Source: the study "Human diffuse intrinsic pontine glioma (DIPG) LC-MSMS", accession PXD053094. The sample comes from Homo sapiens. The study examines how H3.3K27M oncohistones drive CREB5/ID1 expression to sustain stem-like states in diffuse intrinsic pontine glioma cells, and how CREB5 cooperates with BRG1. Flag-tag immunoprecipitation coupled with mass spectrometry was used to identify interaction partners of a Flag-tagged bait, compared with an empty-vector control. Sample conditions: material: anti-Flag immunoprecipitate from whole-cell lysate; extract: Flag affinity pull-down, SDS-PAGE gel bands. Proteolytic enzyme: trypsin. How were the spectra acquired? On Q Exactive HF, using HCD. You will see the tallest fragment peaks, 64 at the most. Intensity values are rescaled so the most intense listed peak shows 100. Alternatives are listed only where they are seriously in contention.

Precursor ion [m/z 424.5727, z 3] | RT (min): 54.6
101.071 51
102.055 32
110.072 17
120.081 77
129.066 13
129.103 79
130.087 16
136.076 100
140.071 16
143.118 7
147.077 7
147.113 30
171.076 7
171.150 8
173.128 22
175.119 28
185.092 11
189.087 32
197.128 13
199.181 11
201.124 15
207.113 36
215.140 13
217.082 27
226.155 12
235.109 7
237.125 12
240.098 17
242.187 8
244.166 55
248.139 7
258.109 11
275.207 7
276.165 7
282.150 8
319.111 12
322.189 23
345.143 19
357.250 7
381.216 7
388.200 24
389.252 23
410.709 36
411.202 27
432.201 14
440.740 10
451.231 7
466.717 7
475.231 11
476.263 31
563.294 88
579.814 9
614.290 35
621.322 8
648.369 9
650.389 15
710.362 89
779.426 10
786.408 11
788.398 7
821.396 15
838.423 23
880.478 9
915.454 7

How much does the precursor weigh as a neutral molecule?
1270.696 Da = 3 × (m/z − 1.00728).

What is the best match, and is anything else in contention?
- IKLEC(+71.04)EQIPK (99%)

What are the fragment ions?
m/z 147.113: y1
m/z 244.166: y2
m/z 357.250: y3
m/z 788.398: y6
m/z 579.814: y9^2
m/z 242.187: b2
m/z 915.454: b7
m/z 129.103: y1-H2O
m/z 130.087: y1-NH3
m/z 226.155: y2-H2O
m/z 101.071: immonium Q
m/z 102.055: immonium E